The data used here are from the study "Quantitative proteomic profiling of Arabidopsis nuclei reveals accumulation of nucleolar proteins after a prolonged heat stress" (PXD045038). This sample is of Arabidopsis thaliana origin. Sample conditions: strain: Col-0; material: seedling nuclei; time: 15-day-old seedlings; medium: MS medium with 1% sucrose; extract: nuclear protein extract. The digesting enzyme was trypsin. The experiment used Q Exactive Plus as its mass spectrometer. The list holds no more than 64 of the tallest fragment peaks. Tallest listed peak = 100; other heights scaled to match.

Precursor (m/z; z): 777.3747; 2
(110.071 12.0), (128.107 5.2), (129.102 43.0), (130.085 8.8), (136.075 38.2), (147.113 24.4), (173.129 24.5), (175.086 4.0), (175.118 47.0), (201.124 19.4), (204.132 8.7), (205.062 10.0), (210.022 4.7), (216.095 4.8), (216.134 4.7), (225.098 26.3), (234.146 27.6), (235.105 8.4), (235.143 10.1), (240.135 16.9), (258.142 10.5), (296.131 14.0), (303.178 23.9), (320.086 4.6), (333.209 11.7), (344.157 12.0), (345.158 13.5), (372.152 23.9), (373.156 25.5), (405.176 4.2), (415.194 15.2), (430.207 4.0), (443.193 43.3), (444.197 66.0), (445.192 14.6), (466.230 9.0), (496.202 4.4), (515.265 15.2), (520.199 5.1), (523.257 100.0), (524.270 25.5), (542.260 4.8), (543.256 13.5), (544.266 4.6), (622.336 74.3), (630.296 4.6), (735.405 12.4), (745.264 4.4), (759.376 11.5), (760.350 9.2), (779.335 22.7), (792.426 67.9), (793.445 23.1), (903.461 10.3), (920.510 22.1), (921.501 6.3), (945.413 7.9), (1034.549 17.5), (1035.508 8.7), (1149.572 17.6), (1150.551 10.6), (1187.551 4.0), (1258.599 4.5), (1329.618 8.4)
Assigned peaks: 175.118 y1, 303.178 y2, 523.257 y4, 622.336 y5, 735.405 y6, 792.426 y7, 920.510 y8, 1034.549 y9, 1149.572 y10, 201.124 b2, 258.142 b3, 405.176 b4, 520.199 b5, 903.461 y8-NH3, 240.135 b3-H2O, 173.129 a2, 205.062 GM(+15.99) internal, 136.075 immonium Y
Best candidate: VTGM(+15.99)DNQGIVGYQR
ID confidence: 0.99
Mods: oxidation on M4
Precursor error: +2.9 ppm
Matched intensity: 45%
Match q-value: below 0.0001